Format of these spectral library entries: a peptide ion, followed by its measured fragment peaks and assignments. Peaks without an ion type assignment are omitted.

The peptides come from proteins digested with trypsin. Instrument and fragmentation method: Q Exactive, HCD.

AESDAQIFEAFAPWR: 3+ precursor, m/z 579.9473
120.081 100 immonium F
173.092 26 a2
175.119 13 y1
191.118 10 internal-AF-CO
200.103 7 internal-AQ
201.087 22 b2
203.066 4 internal-SD
219.114 7 internal-AF
229.629 15 y3 2+
233.165 3 internal-IF-CO
242.150 2 internal-QI
249.124 7 internal-FE-CO
261.160 4 internal-IF
265.147 2 y4 2+
274.102 5 internal-SDA
277.118 18 internal-FE
284.139 4 internal-PW
313.187 1 internal-AQI
315.130 4 internal-DAQ
330.144 3 internal-FEA-H2O
344.170 1 y2-NH3
348.155 6 internal-FEA
361.197 5 y2
385.135 6 b4-H2O
390.201 3 internal-IFE
402.161 9 internal-SDAQ
403.144 5 b4
440.240 1 y3-H2O
441.224 13 y3-NH3
456.172 4 b5-H2O
458.251 59 y3
474.182 6 b5
512.260 3 y8 2+
529.287 48 y4
584.233 7 b6-H2O
602.241 20 b6
676.356 56 y5
697.310 6 b7-H2O
715.327 21 b7
747.393 51 y6
844.378 3 b8-H2O
858.416 4 y7-H2O
862.391 7 b8
876.436 41 y7
991.426 5 b9
1023.504 24 y8
1062.472 4 b10
1136.588 5 y9
ID confidence: 0.99

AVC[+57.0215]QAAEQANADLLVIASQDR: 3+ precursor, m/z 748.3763
171.113 5 b2
175.119 19 y1
185.165 12 internal-LV-CO
186.087 18 internal-AN
213.159 8 internal-LV
289.096 8 internal-C[+57.0215]Q
290.146 5 y2
301.114 7 internal-NAD
331.143 9 b3
372.151 5 internal-ANAD
418.203 10 y3
459.201 7 b4
505.236 50 y4
530.239 16 b5
576.273 66 y5
601.276 19 b6
689.357 100 y6
730.314 16 b7
788.425 87 y7
858.377 12 b8
901.512 36 y8
929.412 11 b9
1014.590 10 y9
1129.622 12 y10
1212.495 5 b12-NH3
1229.521 26 b12
1325.574 4 b13-NH3
1342.605 11 b13
ID confidence: 0.99

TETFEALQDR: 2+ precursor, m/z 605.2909
84.045 11 immonium E-H2O
86.097 5 immonium L/I
101.071 11 immonium Q
102.055 7 immonium E
120.081 22 immonium F
158.093 5 y1-NH3
175.119 34 y1
203.102 89 a2
213.087 6 b2-H2O
221.128 31 internal-TF-CO
231.097 90 b2
249.123 14 internal-TF
277.118 8 internal-FE
290.145 9 y2
314.133 24 b3-H2O
332.145 20 b3
360.155 3 internal-ETF-H2O
378.165 7 internal-ETF
401.178 2 y3-NH3
418.205 21 y3
461.201 8 b4-H2O
481.239 3 y8-H2O 2+
531.287 31 y4
590.243 2 b5-H2O
596.285 11 precursor-H2O 2+
602.324 63 y5
713.357 5 y6-H2O
731.368 80 y6
878.436 49 y7
961.466 2 y8-H2O
979.483 100 y8
ID confidence: 0.99

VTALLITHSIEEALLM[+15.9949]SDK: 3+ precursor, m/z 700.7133
147.113 17 y1
157.134 17 internal-AL-CO
173.092 15 internal-TA
173.128 90 a2
183.113 63 b2-H2O
185.129 19 internal-AL
201.123 73 b2
254.150 85 b3-H2O
272.160 29 b3
286.175 22 internal-TAL
298.212 19 internal-ALL
349.172 27 y3
357.250 20 a4
385.245 23 b4
399.261 19 internal-TALL
432.207 13 y4-CH4SO
496.207 38 y4
498.330 15 b5
545.294 15 y5-CH4SO
609.291 58 y5
694.841 26 y12 2+
722.375 38 y6
745.364 35 y13 2+
793.410 37 y7
801.906 38 y14 2+
826.454 20 y15-CH4SO 2+
858.449 75 y15 2+
914.990 40 y16 2+
918.512 39 y17-CH4SO 2+
922.453 25 y8
936.554 15 b9
941.507 13 y17-H2O 2+
950.508 100 y17 2+
969.032 13 y18-CH4SO 2+
987.498 13 y9-CH4SO
1001.034 43 y18 2+
1051.496 36 y9
1164.584 16 y10
1251.613 33 y11
1388.673 13 y12
1489.719 15 y13
ID confidence: 0.99

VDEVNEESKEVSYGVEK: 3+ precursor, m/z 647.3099
136.076 10 immonium Y
147.113 15 y1
187.108 30 a2
215.103 43 b2
244.093 8 internal-NE
245.076 15 internal-DE
258.144 11 y2-H2O
276.157 13 y2
344.145 25 b3
432.245 13 y4
563.294 5 y10 2+
682.340 31 y6
692.336 8 y12 2+
740.846 8 y13-NH3 2+
749.356 54 y13 2+
781.407 13 y7
798.892 37 y14 2+
854.406 16 y15-H2O 2+
863.413 59 y15 2+
910.454 17 y8
911.922 7 y16-H2O 2+
912.418 12 y16-NH3 2+
920.926 100 y16 2+
1038.546 6 y9
1125.580 15 y10
1159.518 5 b10
1254.623 9 y11
ID confidence: 0.99

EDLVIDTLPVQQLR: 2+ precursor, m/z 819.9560
175.119 17 y1
185.165 13 internal-LV-CO
197.128 5 internal-PV
201.123 8 internal-DL-CO
213.160 8 internal-LV
217.082 6 a2
227.066 5 b2-H2O
228.134 6 internal-VQ
229.117 7 internal-DL
245.075 31 b2
288.202 5 y2
328.188 7 internal-DLV
330.165 7 a3
340.151 11 b3-H2O
358.161 61 b3
416.261 5 y3
429.235 12 a4
439.219 12 b4-H2O
457.229 27 b4
570.315 6 b5
740.441 100 y6
768.377 9 b7-H2O
786.389 7 b7
853.531 16 y7
954.574 22 y8
1051.593 5 y9-H2O
1069.599 52 y9
1182.684 50 y10
1281.761 8 y11
ID confidence: 0.99